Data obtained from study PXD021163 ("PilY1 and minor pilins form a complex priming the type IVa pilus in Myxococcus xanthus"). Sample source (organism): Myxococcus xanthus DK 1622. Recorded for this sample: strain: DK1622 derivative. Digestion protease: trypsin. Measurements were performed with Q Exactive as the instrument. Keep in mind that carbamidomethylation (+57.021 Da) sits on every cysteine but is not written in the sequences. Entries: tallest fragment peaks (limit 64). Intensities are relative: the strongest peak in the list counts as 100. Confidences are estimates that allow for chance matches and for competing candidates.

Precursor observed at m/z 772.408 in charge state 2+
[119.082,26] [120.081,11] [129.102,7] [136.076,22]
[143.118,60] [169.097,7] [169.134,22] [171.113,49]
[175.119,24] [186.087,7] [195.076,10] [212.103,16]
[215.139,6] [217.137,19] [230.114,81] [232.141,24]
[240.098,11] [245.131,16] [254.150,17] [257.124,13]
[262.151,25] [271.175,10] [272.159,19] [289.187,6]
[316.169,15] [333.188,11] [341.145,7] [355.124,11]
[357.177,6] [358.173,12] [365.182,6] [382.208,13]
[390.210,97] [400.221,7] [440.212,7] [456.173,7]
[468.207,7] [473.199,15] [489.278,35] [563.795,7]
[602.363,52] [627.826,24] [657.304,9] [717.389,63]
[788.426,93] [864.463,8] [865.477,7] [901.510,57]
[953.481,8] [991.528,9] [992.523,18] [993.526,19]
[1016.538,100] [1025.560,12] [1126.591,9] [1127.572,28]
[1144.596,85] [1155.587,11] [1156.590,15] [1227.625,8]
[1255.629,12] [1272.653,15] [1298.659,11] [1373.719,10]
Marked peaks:
- y1, 175.12
- y2, 262.15
- y3, 333.19
- y4, 390.21
- y5, 489.28
- y6, 602.36
- y7, 717.39
- y8, 788.43
- y9, 901.51
- y10, 1016.54
- y11, 1144.60
- y12, 1272.65
- b2, 171.11
- b3, 272.16
- b4, 400.22
- y11-H2O, 1126.59
- y11-NH3, 1127.57
- y11-H2O 2+, 563.80
- y12-NH3, 1255.63
- y12-H2O 2+, 627.83
- b3-H2O, 254.15
- b4-H2O, 382.21
- a2, 143.12
- int TQ-H2O, 212.10
- int IT, 215.14
- int TQ, 230.11
- int QQ, 257.12
- int QDL, 357.18
- int TQQ, 358.17
- int TQQD, 473.20
Possible peptides:
1. GITQQDLADLVGASR - 99%
Modified residues: none; Monoisotopic mass: 1542.8002 Da; Cleavages seen: 13 of 14; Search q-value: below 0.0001; Protein's organism: Myxococcus xanthus; Precursor neutral mass: 1542.801 Da